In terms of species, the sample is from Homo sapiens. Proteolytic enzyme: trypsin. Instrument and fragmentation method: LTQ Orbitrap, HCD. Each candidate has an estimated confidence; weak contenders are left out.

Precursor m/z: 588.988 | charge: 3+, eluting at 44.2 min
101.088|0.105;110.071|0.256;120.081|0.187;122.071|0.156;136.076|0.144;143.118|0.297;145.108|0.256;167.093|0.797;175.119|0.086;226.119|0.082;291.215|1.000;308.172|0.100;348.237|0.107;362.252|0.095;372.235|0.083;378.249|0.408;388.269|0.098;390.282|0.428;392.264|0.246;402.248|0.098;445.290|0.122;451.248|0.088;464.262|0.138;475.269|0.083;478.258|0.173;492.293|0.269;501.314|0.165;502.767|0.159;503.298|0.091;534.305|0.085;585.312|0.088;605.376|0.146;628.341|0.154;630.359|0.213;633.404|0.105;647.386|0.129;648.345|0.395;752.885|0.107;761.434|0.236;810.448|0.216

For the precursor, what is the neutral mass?
1763.942 Da [(m/z − 1.00728) × 3].

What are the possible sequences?
(itraq4)-VQFELH(cam)YQEVK(itraq4) (fairly confident)

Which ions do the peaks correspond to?
291.215	y1+
390.282	y2+
647.386	y4+
810.448	y5+
502.767	y6++
372.235	b2+
648.345	b4+
761.434	b5+
478.258	b6++
501.314	y3-H2O+
630.359	y4-NH3+
752.885	y10-NH3++
308.172	internal LH(cam)
110.071	imm(H)
120.081	imm(F)
136.076	imm(Y)
145.108	cleaved tag

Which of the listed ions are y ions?
y1, y2, y4, y5 and y6.

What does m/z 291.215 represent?
The annotation at m/z 291.215 is y1+, which stands for the last residue (K), charge 1+.